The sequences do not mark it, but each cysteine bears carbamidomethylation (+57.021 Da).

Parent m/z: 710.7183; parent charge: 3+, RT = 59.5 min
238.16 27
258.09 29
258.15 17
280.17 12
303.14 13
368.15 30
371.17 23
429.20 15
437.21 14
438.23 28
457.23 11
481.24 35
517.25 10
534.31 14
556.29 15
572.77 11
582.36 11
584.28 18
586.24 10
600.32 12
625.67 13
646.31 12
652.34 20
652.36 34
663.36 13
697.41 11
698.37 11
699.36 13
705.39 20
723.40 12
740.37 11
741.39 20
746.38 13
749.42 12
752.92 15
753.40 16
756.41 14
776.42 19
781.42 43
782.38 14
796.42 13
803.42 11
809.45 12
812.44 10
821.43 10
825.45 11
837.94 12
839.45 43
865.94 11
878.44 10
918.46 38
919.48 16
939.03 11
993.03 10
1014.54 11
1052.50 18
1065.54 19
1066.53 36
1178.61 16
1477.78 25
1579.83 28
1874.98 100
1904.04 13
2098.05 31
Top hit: [+27.9949]-VKPCIGGVILFHETLYQK
Estimated confidence: good
Formula: C99H156N24O26S | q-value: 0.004 | Order not fixed by the main ion series: V1-K2, P3-C4, Y16-K18
Identified fragments:
238.16 27 b2-H2O
258.09 29 unassigned
258.15 17 y2-NH3
280.17 12 unassigned
303.14 13 unassigned
368.15 30 int. HET
371.17 23 int. PCI
429.20 15 unassigned
437.21 14 unassigned
438.23 28 y3
457.23 11 unassigned
481.24 35 int. HETL
517.25 10 unassigned
534.31 14 unassigned
556.29 15 unassigned
572.77 11 unassigned
582.36 11 unassigned
584.28 18 int. PCIGGV
586.24 10 unassigned
600.32 12 unassigned
625.67 13 unassigned
646.31 12 unassigned
652.34 20 unassigned
652.36 34 y5
663.36 13 unassigned
697.41 11 unassigned
698.37 11 unassigned
699.36 13 unassigned
705.39 20 unassigned
723.40 12 unassigned
740.37 11 b7
741.39 20 unassigned
746.38 13 unassigned
749.42 12 unassigned
752.92 15 y13++
753.40 16 unassigned
756.41 14 unassigned
776.42 19 unassigned
781.42 43 y6
782.38 14 unassigned
796.42 13 unassigned
803.42 11 unassigned
809.45 12 y14++
812.44 10 unassigned
821.43 10 b8-H2O
825.45 11 unassigned
837.94 12 b15-H2O++
839.45 43 b8
865.94 11 unassigned
878.44 10 unassigned
918.46 38 y7
919.48 16 b16-H2O++
939.03 11 unassigned
993.03 10 y17-H2O++
1014.54 11 unassigned
1052.50 18 unassigned
1065.54 19 y8
1066.53 36 unassigned
1178.61 16 y9
1477.78 25 unassigned
1579.83 28 b14
1874.98 100 y16
1904.04 13 unassigned
2098.05 31 unassigned

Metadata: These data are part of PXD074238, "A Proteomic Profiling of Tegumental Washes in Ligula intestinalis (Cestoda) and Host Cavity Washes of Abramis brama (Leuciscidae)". The study characterises the host–parasite interface between Ligula intestinalis plerocercoids and their fish host, the common bream. Proteomes of tegumental washes from the parasite surface and of body cavity washes from infected and uninfected bream were compared, with each sample run in duplicate. Sample conditions: extract: PBS wash with protease inhibitors. Digestion of the proteins employed trypsin. The peptides were measured on timsTOF Pro.